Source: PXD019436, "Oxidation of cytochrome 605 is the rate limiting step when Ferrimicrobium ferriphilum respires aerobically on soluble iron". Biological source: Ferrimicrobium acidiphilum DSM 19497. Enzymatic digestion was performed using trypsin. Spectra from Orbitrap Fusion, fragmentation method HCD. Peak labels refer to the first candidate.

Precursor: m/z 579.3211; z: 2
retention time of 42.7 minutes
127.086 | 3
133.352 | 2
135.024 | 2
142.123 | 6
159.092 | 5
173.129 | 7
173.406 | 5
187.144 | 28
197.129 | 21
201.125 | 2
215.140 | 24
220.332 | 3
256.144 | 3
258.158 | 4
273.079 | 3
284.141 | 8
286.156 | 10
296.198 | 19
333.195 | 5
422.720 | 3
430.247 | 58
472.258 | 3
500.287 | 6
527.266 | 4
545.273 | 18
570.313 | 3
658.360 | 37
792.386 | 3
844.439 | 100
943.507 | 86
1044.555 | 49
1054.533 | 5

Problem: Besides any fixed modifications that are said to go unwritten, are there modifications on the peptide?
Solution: No, nothing to report.

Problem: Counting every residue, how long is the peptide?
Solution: 9 residues in total.

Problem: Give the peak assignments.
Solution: 333.195 = y2 +WK, 430.247 = y3 +P, 545.273 = y4 +D, 658.360 = y5 +L, 844.439 = y6 +W, 422.720 = y6++, 943.507 = y7 +V, 472.258 = y7++, 1044.555 = y8 +T, 215.140 = b2 +IT, 500.287 = b4 +VW, 527.266 = y4-H2O, 197.129 = b2-H2O, 296.198 = b3-H2O, 187.144 = a2, 570.313 = precursor-H2O++, 173.129 = internal TV-CO, 201.125 = internal TV, 256.144 = internal PW-CO, 284.141 = internal PW, 286.156 = internal VW, 159.092 = imm(W)

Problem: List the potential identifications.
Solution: ITVWLDPWK
Estimated confidence: 99%

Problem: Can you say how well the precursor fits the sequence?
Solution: We calculate m/z 579.3213, so the error is -0.4 ppm.

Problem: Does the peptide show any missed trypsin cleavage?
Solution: None were missed.

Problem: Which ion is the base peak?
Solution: The annotation at m/z 844.439 is y6, which stands for the last 6 residues (WLDPWK), charge 1+.